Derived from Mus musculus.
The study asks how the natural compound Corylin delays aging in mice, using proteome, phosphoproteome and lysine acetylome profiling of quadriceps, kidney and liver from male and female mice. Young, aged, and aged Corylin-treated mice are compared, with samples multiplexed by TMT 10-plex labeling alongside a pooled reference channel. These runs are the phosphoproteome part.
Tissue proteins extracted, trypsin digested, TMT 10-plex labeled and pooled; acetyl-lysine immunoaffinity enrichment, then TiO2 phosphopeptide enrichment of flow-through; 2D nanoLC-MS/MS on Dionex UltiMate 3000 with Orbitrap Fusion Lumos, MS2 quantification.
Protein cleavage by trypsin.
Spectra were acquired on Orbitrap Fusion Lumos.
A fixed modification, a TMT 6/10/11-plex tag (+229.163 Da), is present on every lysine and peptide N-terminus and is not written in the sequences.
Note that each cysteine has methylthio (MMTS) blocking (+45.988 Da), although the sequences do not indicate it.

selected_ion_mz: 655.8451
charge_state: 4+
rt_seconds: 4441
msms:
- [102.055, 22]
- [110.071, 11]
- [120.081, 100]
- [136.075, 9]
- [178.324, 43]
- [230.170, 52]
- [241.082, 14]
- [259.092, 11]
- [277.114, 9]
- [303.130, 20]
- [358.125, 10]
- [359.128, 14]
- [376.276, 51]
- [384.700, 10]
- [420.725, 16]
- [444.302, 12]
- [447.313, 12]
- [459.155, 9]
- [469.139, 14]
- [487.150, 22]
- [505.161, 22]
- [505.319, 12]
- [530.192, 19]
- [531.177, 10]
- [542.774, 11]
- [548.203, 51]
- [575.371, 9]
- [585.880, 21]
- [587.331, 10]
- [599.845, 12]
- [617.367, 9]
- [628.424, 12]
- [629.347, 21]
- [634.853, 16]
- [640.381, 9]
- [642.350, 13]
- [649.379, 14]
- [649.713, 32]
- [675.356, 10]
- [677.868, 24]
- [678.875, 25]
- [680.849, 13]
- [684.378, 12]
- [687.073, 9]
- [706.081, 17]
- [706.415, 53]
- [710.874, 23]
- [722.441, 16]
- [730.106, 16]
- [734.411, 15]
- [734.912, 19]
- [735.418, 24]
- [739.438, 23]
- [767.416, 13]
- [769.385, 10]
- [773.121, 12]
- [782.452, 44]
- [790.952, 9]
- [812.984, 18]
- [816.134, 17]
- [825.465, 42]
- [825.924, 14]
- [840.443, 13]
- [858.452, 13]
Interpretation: VDGQQTIIACIESHQFQAK (90%)
PTMs: only the fixed ones
Elemental formula: C108[13C]8H188N28[15N]2O34S2
Calculated monoisotopic mass: 2619.3555 Da
Precursor mass error: -1.6 ppm
Intensity explained: 25%
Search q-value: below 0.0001
Source protein: F-actin-capping protein subunit alpha-2 (Capza2, P47754)
Residues: 148-166
Precursor neutral mass: 2619.351 Da
Residues whose order the peaks leave open: V1-Q4, Q5-T6, I7-Q15
Assigned peaks: 102.055 [E immonium], 110.071 [H immonium], 120.081 [F immonium], 230.170 [whole tag], 376.276 [y1], 447.313 [y2], 575.371 [y3], 629.347 [b4], 722.441 [y4], 840.443 [b6-H2O], 858.452 [b6]